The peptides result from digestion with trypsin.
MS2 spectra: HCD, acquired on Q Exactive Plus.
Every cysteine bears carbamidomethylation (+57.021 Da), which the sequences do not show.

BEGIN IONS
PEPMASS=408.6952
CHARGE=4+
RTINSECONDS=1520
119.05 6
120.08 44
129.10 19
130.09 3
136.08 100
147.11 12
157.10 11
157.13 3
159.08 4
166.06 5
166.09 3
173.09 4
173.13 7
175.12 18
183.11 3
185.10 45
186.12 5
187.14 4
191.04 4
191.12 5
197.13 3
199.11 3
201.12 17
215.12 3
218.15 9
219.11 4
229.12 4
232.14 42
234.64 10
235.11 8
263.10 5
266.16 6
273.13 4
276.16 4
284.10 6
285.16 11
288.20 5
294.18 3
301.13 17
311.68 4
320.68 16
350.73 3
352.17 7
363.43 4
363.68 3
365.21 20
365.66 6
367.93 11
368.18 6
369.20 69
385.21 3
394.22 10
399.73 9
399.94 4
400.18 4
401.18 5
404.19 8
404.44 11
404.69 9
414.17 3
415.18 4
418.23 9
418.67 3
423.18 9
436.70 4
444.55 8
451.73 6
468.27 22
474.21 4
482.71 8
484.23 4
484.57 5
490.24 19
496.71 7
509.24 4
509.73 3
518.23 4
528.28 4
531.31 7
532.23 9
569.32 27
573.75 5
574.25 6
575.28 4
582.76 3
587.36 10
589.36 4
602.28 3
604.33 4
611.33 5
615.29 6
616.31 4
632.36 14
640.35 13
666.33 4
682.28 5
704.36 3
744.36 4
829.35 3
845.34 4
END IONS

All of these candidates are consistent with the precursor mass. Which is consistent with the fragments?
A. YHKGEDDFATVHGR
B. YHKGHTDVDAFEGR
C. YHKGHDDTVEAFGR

Choice A (YHKGEDDFATVHGR).

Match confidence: 0.99
Ion assignments: 120.08 -> imm. F; 136.08 -> imm. Y; 173.09 -> int. AT; 173.13 -> int. TV-CO; 175.12 -> y1; 183.11 -> int. TV-H2O; 185.10 -> y3^2; 186.12 -> int. KG; 191.12 -> int. FA-CO; 201.12 -> int. TV; 215.12 -> b3^2; 219.11 -> int. FA; 232.14 -> y2; 234.64 -> y4^2; 235.11 -> int. DF-CO; 263.10 -> int. DF; 266.16 -> int. HK; 273.13 -> a2; 276.16 -> y5-H2O^2; 285.16 -> y5^2; 301.13 -> b2; 311.68 -> y6-H2O^2; 320.68 -> y6^2; 352.17 -> y3-NH3; 365.66 -> b6^2; 367.93 -> y13^4; 368.18 -> y13^4+i; 369.20 -> y3; 385.21 -> y7-H2O^2; 394.22 -> y7^2; 404.19 -> prec-H2O^4; 404.44 -> prec-NH3^4; 404.69 -> prec-NH3^4+i; 414.17 -> b7-H2O^2; 423.18 -> b7^2; 444.55 -> y12^3; 451.73 -> y8^2; 468.27 -> y4; 490.24 -> y13^3; 496.71 -> b8^2; 509.24 -> y9^2; 532.23 -> b9^2; 569.32 -> y5; 573.75 -> b10-H2O^2; 574.25 -> b10-H2O^2+i; 582.76 -> b10^2; 602.28 -> y11^2; 615.29 -> b5; 640.35 -> y6; 666.33 -> y12^2; 845.34 -> b7